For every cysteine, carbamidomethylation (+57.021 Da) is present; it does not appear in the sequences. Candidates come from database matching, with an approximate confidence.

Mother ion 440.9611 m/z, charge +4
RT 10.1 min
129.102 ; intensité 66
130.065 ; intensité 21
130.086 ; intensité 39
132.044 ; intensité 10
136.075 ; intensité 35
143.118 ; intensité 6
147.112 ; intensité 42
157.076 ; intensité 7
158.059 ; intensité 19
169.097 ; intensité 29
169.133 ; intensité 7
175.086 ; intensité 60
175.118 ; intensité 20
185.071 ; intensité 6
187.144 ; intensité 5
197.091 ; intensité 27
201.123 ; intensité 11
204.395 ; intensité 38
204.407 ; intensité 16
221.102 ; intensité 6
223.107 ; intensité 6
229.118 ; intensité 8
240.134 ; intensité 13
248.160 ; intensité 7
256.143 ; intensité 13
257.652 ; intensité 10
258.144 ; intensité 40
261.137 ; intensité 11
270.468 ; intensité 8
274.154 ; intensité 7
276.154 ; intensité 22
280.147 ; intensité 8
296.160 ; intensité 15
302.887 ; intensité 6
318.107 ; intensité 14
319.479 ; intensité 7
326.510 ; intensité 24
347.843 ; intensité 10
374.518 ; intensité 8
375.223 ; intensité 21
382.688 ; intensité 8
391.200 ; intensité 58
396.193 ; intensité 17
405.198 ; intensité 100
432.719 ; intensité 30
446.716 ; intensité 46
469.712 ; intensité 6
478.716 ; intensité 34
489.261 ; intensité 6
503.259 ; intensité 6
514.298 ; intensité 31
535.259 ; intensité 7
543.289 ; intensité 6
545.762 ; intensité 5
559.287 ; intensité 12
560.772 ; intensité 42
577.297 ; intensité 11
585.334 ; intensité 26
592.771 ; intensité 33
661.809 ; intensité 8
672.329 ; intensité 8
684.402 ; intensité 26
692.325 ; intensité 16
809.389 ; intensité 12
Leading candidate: RKEEEHM[Oxidation]IDW[Oxidation]VEK
Chance of being right: 90%
PTMs: oxidation on M7 and oxidation on W10 | Molecular formula: C75H117N21O26S | Theoretical neutral mass: 1759.8199 Da | Mass error: -2.6 ppm | Backbone bonds with an ion: 9 of 12 | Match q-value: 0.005 | Protein match: ATP synthase peripheral stalk subunit b, mitochondrial (Atp5pb, Q9CQQ7) | Location: 209-221 | Organism: Mus musculus | Residues the ladder does not order: R1-E4
Fragment ions:
- y1-H2O, 129.102
- y1-NH3, 130.086
- y1, 147.112
- y2-H2O, 258.144
- b6^3, 270.468
- y2, 276.154
- y4-H2O^2, 280.147
- b7^3, 319.479
- y3, 375.223
- b6-H2O^2, 396.193
- b6^2, 405.198
- b7-H2O^2, 469.712
- b7^2, 478.716
- b8^2, 535.259
- b4, 543.289
- y4-H2O, 559.287
- y4, 577.297
- b9^2, 592.771
- b5, 672.329
- y5, 692.325
- b6, 809.389

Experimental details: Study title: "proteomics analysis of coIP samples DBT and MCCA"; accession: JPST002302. Taxon: Mus musculus. Co-immunoprecipitation proteomics from mouse hearts to examine interaction partners of BCKDH complex component DBT and of MCCA in wild type versus mitolnc-deficient mice. Specific antibody pull-downs are compared with IgG control pull-downs, with three biological replicates per group, each analysed as several runs. Sample conditions: genotype: wild type; treatment: anti-MCCA antibody pull-down. Proteins were proteolysed with trypsin. These are HCD spectra acquired on Q Exactive.